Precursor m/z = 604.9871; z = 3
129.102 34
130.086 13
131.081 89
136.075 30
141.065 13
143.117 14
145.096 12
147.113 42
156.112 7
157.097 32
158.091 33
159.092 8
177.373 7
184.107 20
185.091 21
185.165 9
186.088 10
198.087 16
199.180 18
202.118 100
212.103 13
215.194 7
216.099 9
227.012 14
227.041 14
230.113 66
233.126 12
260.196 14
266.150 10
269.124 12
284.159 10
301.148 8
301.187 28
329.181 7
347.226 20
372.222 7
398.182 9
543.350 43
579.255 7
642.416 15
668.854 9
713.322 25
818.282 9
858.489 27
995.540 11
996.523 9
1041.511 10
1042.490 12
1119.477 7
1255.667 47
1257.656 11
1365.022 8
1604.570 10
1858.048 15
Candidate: [+57.0215]-TAASGIPYHSEVPVSLK [75%]
Measured neutral mass: 1811.939 Da
Labelled peaks:
129.102 34 y1-H2O
130.086 13 y1-NH3
131.081 89 a1
136.075 30 imm(Y)
141.065 13 ?
143.117 14 ?
145.096 12 ?
147.113 42 y1
156.112 7 ?
157.097 32 ?
158.091 33 ?
159.092 8 ?
177.373 7 ?
184.107 20 ?
185.091 21 ?
185.165 9 ?
186.088 10 ?
198.087 16 int. ASG-H2O
199.180 18 ?
202.118 100 a2
212.103 13 b2-H2O
215.194 7 ?
216.099 9 int. ASG
227.012 14 ?
227.041 14 ?
230.113 66 b2
233.126 12 ?
260.196 14 y2
266.150 10 int. PVS-H2O
269.124 12 ?
284.159 10 int. PVS
301.148 8 b3
301.187 28 ?
329.181 7 int. ASGI
347.226 20 y3
372.222 7 ?
398.182 9 int. PYH
543.350 43 y5
579.255 7 ?
642.416 15 y6
668.854 9 ?
713.322 25 int. PYHSEV
818.282 9 ?
858.489 27 y8
995.540 11 y9
996.523 9 ?
1041.511 10 ?
1042.490 12 b10
1119.477 7 ?
1255.667 47 y11
1257.656 11 ?
1365.022 8 ?
1604.570 10 ?
1858.048 15 ?

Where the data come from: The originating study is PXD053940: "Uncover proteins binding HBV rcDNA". The material is from Homo sapiens. Protease: trypsin. Instrument used: Orbitrap Exploris 480. Fragmentation used: HCD.